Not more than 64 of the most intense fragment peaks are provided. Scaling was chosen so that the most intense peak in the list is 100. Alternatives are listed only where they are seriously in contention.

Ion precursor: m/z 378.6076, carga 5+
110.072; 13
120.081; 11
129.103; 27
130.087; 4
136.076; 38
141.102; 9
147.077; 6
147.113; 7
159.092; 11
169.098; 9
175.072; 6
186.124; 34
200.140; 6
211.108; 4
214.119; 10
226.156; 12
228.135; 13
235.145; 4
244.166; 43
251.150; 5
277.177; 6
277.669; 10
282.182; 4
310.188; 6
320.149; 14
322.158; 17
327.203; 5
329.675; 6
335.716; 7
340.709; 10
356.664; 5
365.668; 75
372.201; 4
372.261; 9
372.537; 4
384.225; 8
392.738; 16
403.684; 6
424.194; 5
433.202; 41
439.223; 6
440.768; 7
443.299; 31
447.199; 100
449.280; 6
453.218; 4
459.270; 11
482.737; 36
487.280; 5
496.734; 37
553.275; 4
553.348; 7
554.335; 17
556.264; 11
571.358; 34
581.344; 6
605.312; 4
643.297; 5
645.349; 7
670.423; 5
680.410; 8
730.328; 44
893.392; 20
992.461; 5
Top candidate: SSFRHDYVLNVQAKPK (confidence 0.99)
Mods: none; Matched intensity: 72%; Bonds covered: 11 of 15; From protein: Carbonic anhydrase 5B, mitochondrial (CA5B, Q9Y2D0); Neutral mass: 1888.002 Da
Annotated peaks: 110.072 is Imm-H; 120.081 is Imm-F; 129.103 is y1-H2O; 130.087 is y1-NH3; 136.076 is Imm-Y; 147.077 is a2; 147.113 is y1; 175.072 is b2; 186.124 is int(NV-CO); 200.140 is int(AK); 214.119 is int(NV); 226.156 is y2-H2O; 228.135 is int(LN); 244.166 is y2; 277.669 is y5-NH3++; 327.203 is y6-NH3++; 335.716 is y6++; 356.664 is b6-H2O++; 365.668 is b6++; 372.261 is y3; 384.225 is y7-NH3++; 392.738 is y7++; 440.768 is y8-NH3++; 443.299 is y4; 447.199 is b7++; 449.280 is y8++; 496.734 is b8++; 553.275 is b9++; 554.335 is y5-NH3; 556.264 is int(FRHD); 571.358 is y5; 670.423 is y6; 730.328 is b6; 893.392 is b7; 992.461 is b8

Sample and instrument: Species of origin: Homo sapiens. The proteins underwent trypsin digestion. For these spectra the fragmentation method was HCD.